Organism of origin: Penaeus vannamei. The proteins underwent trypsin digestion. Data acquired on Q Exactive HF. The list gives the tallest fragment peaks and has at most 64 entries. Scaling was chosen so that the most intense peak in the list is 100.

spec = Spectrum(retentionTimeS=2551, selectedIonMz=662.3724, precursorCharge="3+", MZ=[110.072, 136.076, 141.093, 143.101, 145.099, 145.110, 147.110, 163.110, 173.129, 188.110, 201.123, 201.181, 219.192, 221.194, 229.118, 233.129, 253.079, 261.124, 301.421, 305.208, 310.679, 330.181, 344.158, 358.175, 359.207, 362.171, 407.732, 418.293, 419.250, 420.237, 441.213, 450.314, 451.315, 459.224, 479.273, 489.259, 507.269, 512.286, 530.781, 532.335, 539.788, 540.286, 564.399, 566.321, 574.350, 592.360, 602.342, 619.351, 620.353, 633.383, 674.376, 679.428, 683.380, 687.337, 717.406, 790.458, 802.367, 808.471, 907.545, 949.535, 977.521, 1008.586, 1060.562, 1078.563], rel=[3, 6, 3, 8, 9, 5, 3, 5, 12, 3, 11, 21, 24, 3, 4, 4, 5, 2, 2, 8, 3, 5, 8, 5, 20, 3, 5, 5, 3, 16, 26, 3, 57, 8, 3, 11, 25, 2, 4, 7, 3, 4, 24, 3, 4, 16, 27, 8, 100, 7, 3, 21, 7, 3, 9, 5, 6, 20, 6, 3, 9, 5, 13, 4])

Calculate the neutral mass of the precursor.
Computed: 1984.095 Da. Method: (m/z − 1.00728) × 3.

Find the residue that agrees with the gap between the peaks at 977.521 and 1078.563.
A difference of 101.042 is observed; it matches threonine (T), residue mass 101.048.

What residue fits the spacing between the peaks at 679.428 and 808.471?
The residue matching the gap of 129.043 is glutamate (E), residue mass 129.043.

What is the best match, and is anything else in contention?
(+304.21)-DSLPPYTVEDLK(+304.21)
Confidence: near certain, 99%

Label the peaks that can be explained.
ion	m/z
y1	451.315
y2	564.399
y3	679.428
y4	808.471
y5	907.545
y6	1008.586
y9++	683.380
b1	420.237
b2	507.269
b3	620.353
b4	717.406
b6	977.521
b7	1078.563
y4-H2O	790.458
y9-H2O++	674.376
b2-H2O	489.259
b3-H2O	602.342
b7-H2O	1060.562
a2	479.273
a3	592.360
internal-SL-CO	173.129
internal-SL	201.123
internal-VE	229.118
internal-PY-CO	233.129
internal-PY	261.124
internal-PYT-H2O	344.158
internal-PPY	358.175
internal-PYT	362.171
internal-PPYT	459.224
internal-PPYTVE	687.337
imm(Y)	136.076

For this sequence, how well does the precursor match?
With a calculated m/z of 662.3732, the error comes to -1.2 ppm.

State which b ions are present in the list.
b1, b2, b3, b4, b6 and b7.

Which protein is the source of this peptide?
Hemocyanin subunit L2 (C7M84_018733, A0A423SGU8), residues 60 to 71; number of other genes with the same peptide: 5.

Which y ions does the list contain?
y1, y2, y3, y4, y5, y6 and y9.